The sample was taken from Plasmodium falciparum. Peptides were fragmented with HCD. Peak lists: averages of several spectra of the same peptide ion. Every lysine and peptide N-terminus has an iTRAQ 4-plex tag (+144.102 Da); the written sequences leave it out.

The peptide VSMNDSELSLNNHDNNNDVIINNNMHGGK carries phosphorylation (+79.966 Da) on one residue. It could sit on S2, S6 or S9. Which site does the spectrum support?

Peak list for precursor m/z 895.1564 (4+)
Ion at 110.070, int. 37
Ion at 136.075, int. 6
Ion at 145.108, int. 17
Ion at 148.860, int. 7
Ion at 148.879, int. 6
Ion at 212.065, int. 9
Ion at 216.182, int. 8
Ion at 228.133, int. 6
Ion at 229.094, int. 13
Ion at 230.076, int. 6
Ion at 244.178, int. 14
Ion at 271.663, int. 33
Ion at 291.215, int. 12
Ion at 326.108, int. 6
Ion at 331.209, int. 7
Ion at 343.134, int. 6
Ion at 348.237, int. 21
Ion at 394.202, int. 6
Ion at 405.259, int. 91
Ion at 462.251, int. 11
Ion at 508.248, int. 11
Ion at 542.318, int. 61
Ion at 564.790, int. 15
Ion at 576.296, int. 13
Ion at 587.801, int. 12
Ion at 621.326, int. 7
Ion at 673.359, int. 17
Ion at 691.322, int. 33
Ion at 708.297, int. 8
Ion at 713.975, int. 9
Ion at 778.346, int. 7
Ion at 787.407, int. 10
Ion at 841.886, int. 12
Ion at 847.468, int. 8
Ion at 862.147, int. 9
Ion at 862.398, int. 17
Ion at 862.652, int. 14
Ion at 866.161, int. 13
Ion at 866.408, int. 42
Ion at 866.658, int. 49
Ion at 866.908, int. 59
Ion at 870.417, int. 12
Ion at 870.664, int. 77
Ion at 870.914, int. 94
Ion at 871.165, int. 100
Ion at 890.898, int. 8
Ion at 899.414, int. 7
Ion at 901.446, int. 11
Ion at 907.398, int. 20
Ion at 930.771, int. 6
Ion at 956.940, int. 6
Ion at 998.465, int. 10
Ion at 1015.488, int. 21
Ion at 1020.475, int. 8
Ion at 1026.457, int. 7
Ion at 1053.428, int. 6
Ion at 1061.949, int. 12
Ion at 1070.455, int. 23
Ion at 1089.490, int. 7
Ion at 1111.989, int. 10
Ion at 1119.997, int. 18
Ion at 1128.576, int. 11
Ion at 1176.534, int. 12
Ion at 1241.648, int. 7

The site that agrees with b6 at 778.346, b7 at 907.398 and b8 at 1020.475 is S9 and not S6. b4 at 576.296, b5 at 691.322 and b7 at 907.398: consistent with S9, not with S2. It sits on S9: VSMNDSELS[+79.9663]LNNHDNNNDVIINNNMHGGK.

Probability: 98%
Peak annotations:
291.22 → y1
348.24 → y2
405.26 → y3
542.32 → y4
271.66 → y4^2
673.36 → y5
787.41 → y6
394.20 → y6^2
901.45 → y7
1015.49 → y8
508.25 → y8^2
1128.58 → y9
564.79 → y9^2
1241.65 → y10
621.33 → y10^2
244.18 → b1
331.21 → b2
462.25 → b3
576.30 → b4
691.32 → b5
778.35 → b6
907.40 → b7
1020.48 → b8
1061.95 → b17^2
998.47 → y8-NH3
1089.49 → b9-H3PO4
841.89 → b14-H3PO4^2
1053.43 → b17-NH3^2
1070.46 → b18-H3PO4^2
1120.00 → b19-H3PO4^2
1176.53 → b20-H3PO4^2
216.18 → a1
870.66 → prec-H3PO4^4
228.13 → internal LN
229.09 → internal NN
230.08 → internal ND
343.13 → internal NNN
110.07 → imm(H)
145.11 → tag ion
870.91 → prec-H3PO4^4+i
871.17 → prec-H3PO4^4+2i